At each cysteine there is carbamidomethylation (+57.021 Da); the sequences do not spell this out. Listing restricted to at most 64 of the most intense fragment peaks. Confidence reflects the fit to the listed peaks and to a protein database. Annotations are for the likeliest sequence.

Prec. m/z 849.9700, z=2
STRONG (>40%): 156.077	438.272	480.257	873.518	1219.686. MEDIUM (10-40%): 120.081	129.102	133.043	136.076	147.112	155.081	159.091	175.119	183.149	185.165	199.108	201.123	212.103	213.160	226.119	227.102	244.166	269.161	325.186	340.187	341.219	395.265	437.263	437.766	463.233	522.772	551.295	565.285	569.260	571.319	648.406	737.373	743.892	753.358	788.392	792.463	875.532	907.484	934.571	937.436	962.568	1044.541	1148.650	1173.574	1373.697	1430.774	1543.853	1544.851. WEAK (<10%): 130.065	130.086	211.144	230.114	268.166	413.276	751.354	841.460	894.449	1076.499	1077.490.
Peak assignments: 156.077 is y(1)+, 159.091 is imm W, 185.165 is a(2)+, 201.123 is int(LS), 212.103 is int(PN), 213.160 is b(2)+, 269.161 is y(2)+, 325.186 is int(PNL), 395.265 is b(4)-H2O+, 413.276 is b(4)+, 463.233 is y(4)-NH3+, 480.257 is y(4)+, 522.772 is y(9)++, 551.295 is y(5)+, 737.373 is y(6)+, 743.892 is y(13)++, 792.463 is b(7)+, 841.460 is precursor-NH3++, 907.484 is y(8)+, 934.571 is a(9)+, 962.568 is b(9)+, 1044.541 is y(9)+, 1148.650 is b(10)+, 1173.574 is y(10)+, 1219.686 is b(11)+, 1373.697 is y(12)+, 1430.774 is b(13)+, 1543.853 is b(14)+, 1544.851 is b(14)+ isotope
Rank 1: VLLSLEHGLWAPNLH
Match confidence: secure, 99%
Runners-up: none found
Protein match: Fatty acid synthase (FASN, P49327)
Residues: 344-358
Residues the ladder does not order: V1-L2, G8-L9, P12-N13

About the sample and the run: The sample analysed here came from Homo sapiens. Experimental condition: material: cultured cells; medium: RPMI 1640 with 10% fetal calf serum. Fragment ions were generated by HCD.